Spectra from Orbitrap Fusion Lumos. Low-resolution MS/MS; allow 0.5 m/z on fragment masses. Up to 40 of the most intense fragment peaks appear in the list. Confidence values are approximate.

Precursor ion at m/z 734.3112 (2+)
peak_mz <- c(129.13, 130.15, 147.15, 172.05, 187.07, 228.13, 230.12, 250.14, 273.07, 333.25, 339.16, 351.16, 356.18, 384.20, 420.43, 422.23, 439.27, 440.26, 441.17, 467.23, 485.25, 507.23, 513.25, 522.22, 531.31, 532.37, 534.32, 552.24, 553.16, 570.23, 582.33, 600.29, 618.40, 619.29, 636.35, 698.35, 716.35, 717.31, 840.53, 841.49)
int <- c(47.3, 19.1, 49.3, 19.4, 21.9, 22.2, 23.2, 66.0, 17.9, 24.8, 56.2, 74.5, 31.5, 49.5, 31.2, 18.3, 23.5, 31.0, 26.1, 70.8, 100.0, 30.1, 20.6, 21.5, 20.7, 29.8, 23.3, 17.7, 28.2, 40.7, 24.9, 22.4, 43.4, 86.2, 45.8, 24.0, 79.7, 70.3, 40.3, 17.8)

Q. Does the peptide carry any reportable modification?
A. Yes, record phosphorylation on S13.

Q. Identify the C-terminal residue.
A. K, that is, lysine.

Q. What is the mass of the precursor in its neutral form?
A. The m/z less the proton mass (1.00728), all multiplied by 2, is 1466.608 Da.

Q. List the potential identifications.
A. GGDDGGAPADKNS(ph)VK (confidence 99%)

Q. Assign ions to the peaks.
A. 147.15: y1; 230.12: b3; 698.35: b9; 129.13: y1-H2O; 228.13: y2-H2O; 840.53: y8-H3PO4; 384.20: b5-H2O; 513.25: y11-H3PO4++ or b7-NH3

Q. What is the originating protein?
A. WD repeat-containing protein 81 (Wdr81, Q5ND34), residues 1120 to 1134.

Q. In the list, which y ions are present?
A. y1.

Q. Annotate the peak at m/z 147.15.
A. What appears at m/z 147.15 is y1, namely the last residue (K), charge 1+.

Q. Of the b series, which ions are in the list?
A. b3 and b9.